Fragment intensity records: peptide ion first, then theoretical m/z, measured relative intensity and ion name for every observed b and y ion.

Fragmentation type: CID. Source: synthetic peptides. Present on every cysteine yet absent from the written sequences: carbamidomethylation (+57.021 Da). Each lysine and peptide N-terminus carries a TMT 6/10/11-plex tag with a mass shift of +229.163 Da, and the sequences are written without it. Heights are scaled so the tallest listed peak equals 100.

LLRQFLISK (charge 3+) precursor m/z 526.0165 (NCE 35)
188.642 2 y1++
288.700 2 y3++
306.723 29 b3++
343.254 8 b1
370.753 15 b4++
376.276 20 y1
418.776 1 y5++
444.287 15 b5++
456.338 11 b2
463.308 100 y2
482.805 1 y6++
500.829 29 b6++
557.371 25 b7++
560.856 3 y7++
576.392 71 y3
600.887 9 b8++
612.439 8 b3
617.398 19 y8++
689.476 22 y4
836.544 9 y5
887.566 3 b5
964.603 7 y6
1000.651 5 b6
1113.735 5 b7
1200.767 1 b8

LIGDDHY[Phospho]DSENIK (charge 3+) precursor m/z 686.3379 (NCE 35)
343.254 8 b1
366.726 1 y4++
376.276 74 y1
410.242 1 y5++
440.740 47 b6++
456.338 10 b2
489.360 37 y2
513.360 4 b3
562.255 74 b7++
589.271 2 y7++
603.403 57 y3
619.768 79 b8++
628.387 72 b4
657.800 33 y8++
663.284 19 b9++
715.314 60 y9++
727.806 50 b10++
732.445 24 y4
743.414 54 b5
772.827 2 y10++
784.827 100 b11++
801.338 15 y11++
819.477 49 y5
841.369 59 b12++
857.880 5 y12++
880.473 14 b6
934.504 44 y6
1123.502 2 b7
1177.534 13 y7
1238.529 2 b8

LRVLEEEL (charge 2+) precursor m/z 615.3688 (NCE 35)
343.254 2 b1
356.258 5 b4++
420.779 29 b5++
485.300 50 b6++
499.355 3 b2
549.821 100 b7++
598.424 2 b3
711.508 4 b4
840.550 7 b5
887.483 3 y7
969.593 8 b6
1098.636 5 b7

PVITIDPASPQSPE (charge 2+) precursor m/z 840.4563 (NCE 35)
539.375 9 b3
557.257 73 y5
644.289 36 y6
753.507 36 b5
812.378 36 y8
868.534 27 b6
927.405 27 y9
1036.624 45 b8
1123.656 100 b9
1348.767 9 b11
1435.799 45 b12

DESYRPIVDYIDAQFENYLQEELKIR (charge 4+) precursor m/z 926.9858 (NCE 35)
345.197 4 b1
379.776 3 y4++
440.722 7 b5++
444.297 3 y5++
474.240 4 b2
489.248 3 b6++
545.790 3 b7++
561.272 2 b3
595.324 3 b8++
604.335 4 y12+++
629.390 3 y8++
645.461 2 y3
652.838 100 b9++
670.700 1 y14+++
710.922 5 y9++
724.335 3 b4
734.370 11 b10++
746.737 1 y16+++
758.545 4 y4
767.943 10 y10++
790.912 6 b11++
801.092 3 y17+++
832.464 6 y11++
839.434 4 y18+++
848.425 38 b12++
880.436 4 b5
883.944 9 b13++
887.588 6 y5
905.999 17 y12++
942.502 2 y21+++
947.973 15 b14++
970.028 2 y13++
977.489 1 b6
994.536 1 y22+++
1005.547 43 y14++
1016.630 7 y6
1021.507 7 b15++
1048.890 1 y23+++
1063.060 17 y15++
1077.901 11 y24+++
1086.028 8 b16++
1090.573 1 b7
1119.602 2 y16++
1120.915 13 y25+++
1139.913 6 b24+++
1143.050 14 b17++
1144.689 13 y7
1177.608 11 b25+++
1201.134 63 y17++
1224.581 6 b18++
1257.773 5 y8
1258.647 10 y18++
1281.124 4 b19++
1304.668 3 b9
1308.181 3 y19++
1345.153 2 b20++
1409.674 1 b21++
1413.250 8 y21++
1420.836 2 y9
1474.195 3 b22++
1530.737 2 b23++
1534.879 3 y10
1663.922 1 y11
1695.843 2 b12

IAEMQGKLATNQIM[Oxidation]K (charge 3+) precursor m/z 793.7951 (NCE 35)
543.334 25 b3
608.860 50 b7++
665.402 50 b8++
700.920 100 b9++
751.444 50 b10++
872.495 75 b12++
919.026 25 y12++
929.037 50 b13++
1019.065 50 y14++

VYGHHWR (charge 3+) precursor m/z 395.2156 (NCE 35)
175.119 15 y1
249.632 100 y3++
318.162 15 y4++
329.239 85 b1
343.695 34 b4++
346.672 2 y5++
361.198 78 y2
412.224 20 b5++
428.204 6 y6++
492.302 11 b2
498.257 100 y3
505.264 9 b6++
549.323 71 b3
635.316 2 y4
686.382 54 b4
692.338 2 y5
855.401 1 y6

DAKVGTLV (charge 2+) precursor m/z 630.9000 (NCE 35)
345.197 19 b1
416.234 4 b2
423.287 12 y6++
436.784 21 b4++
465.295 19 b5++
515.818 81 b6++
572.361 100 b7++
773.492 5 b3
845.566 6 y6
872.561 3 b4
916.603 22 y7
929.582 2 b5
1030.630 2 b6